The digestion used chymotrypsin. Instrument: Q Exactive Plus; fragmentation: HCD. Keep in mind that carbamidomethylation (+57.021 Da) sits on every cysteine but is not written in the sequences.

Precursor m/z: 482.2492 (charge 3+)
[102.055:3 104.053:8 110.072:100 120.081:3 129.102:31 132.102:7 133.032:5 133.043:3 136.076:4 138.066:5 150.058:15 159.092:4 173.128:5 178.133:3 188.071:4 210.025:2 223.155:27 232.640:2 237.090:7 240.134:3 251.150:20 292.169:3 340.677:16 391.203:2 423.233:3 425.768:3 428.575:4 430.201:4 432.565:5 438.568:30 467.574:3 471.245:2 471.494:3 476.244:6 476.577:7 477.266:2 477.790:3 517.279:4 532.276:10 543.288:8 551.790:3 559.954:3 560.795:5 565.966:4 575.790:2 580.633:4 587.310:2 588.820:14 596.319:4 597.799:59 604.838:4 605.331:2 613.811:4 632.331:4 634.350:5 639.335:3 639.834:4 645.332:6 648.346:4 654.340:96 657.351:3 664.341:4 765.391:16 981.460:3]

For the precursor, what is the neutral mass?
Result 1443.726 Da; calc: (m/z − 1.00728) × 3.

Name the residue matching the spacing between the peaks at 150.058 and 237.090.
Observed 87.032, residue mass 87.032, matched to serine (S).

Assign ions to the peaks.
y1 +M at 150.058, y2 +S at 237.090, y6 at 664.341, y7 +T at 765.391, y9 +TD at 981.460, y11++ +GR at 597.799, y12++ +L at 654.340, b2 +HL at 251.150, b4++ +GR at 232.640, b6++ +TD at 340.677, b7++ +T at 391.203, b12++ at 648.346, y12-H2O++ at 645.332, b9-NH3++ at 517.279, b10-NH3++ at 560.795, b11-NH3++ at 596.319, b12-H2O++ at 639.335, b12-NH3++ at 639.834, a2 at 223.155, prec-H2O+++ at 476.244, prec-NH3+++ at 476.577, int. GRTD at 430.201, imm(M) at 104.053, imm(H) at 110.072

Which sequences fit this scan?
HLGRTDTIRSASM
Confidence in the match: confident